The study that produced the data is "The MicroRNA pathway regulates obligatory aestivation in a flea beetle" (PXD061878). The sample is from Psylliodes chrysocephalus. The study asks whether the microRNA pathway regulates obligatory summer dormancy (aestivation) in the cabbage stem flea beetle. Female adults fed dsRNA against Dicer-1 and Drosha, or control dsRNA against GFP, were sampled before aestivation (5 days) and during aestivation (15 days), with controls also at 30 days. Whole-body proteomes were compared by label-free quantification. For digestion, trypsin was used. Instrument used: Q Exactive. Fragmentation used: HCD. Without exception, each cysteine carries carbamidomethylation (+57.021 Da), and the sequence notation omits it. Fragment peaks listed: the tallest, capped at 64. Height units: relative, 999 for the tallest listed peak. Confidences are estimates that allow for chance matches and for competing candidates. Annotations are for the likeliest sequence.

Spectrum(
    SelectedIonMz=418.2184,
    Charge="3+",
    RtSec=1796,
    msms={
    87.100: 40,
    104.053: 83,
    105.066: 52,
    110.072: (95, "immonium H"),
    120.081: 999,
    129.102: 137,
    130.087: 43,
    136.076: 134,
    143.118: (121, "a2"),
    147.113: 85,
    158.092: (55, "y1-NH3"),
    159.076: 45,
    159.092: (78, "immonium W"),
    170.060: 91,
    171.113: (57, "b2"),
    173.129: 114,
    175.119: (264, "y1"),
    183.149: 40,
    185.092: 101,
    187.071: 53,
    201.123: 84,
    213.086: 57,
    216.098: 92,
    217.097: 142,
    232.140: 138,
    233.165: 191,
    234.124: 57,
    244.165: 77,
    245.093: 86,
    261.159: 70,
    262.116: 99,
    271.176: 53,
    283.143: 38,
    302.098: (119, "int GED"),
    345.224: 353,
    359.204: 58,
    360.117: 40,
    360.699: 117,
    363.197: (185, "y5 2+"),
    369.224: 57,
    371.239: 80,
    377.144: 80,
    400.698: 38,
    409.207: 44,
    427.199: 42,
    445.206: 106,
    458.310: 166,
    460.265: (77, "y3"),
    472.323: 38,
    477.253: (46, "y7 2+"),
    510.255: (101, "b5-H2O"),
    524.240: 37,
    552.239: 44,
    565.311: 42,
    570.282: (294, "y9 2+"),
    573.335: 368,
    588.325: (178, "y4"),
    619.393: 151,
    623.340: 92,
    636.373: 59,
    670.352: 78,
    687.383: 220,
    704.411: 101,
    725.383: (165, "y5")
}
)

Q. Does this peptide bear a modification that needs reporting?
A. None to report.

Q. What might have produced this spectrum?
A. IGEDIHQVWR
P(correct): 0.99

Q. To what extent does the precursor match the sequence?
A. The calculated m/z equals 418.2193; accordingly, the error equals -2.1 ppm.

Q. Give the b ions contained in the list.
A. b2.

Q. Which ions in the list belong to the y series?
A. y1, y3, y4, y5, y7 and y9.

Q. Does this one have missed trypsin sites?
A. No, none.